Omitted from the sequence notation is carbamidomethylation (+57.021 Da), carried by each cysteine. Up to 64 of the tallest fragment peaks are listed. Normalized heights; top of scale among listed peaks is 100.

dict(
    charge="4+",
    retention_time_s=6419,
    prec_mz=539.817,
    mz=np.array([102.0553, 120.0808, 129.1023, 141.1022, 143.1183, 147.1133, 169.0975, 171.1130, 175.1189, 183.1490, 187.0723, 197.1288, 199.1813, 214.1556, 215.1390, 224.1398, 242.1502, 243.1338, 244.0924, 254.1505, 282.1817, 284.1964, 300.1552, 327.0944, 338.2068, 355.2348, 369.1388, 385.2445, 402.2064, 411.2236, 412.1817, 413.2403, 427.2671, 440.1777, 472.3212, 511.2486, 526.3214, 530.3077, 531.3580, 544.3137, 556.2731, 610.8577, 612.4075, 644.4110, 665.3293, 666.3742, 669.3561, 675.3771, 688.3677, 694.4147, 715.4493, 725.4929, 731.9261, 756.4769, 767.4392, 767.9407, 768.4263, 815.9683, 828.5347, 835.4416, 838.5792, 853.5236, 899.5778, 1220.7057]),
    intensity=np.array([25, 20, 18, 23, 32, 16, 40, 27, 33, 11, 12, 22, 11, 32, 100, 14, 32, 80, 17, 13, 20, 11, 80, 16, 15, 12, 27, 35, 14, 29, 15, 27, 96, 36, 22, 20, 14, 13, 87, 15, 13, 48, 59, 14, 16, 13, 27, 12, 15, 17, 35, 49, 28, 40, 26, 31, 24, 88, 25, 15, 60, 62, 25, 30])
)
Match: LEGIIPALEPSHAIAEVIKR 0.99
Modifications: none
Molecular formula: C98H166N26O28
Theoretical neutral mass: 2155.2365 Da
Matched intensity: 44%
Cleavages seen: 13 of 19
Measured neutral mass: 2155.239 Da
Order taken from the database: L1-E2, P10-H12, E16-K19
Matched peaks: imm E (102.0553) | y1 (175.1189) | a2 (215.1390) | b2 (243.1338) | internal IPA (282.1817) | internal GII (284.1964) | b3 (300.1552) | a4 (385.2445) | internal PALE (411.2236) | b4 (413.2403) | b5 (526.3214) | y15^3 (544.3137) | y11^2 (610.8577) | y5 (644.4110) | y12-H2O^2 (666.3742) | y12^2 (675.3771) | b7 (694.4147) | y6 (715.4493) | y13^2 (731.9261) | y14^2 (767.4392) | y14^2 M+1 (767.9407) | y15^2 (815.9683) | y7 (828.5347) | y8 (899.5778) | y11 (1220.7057)

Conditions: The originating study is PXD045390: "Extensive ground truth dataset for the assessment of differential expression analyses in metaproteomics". Proteins were proteolysed with trypsin. Which instrument and fragmentation? Orbitrap Exploris 480 and HCD.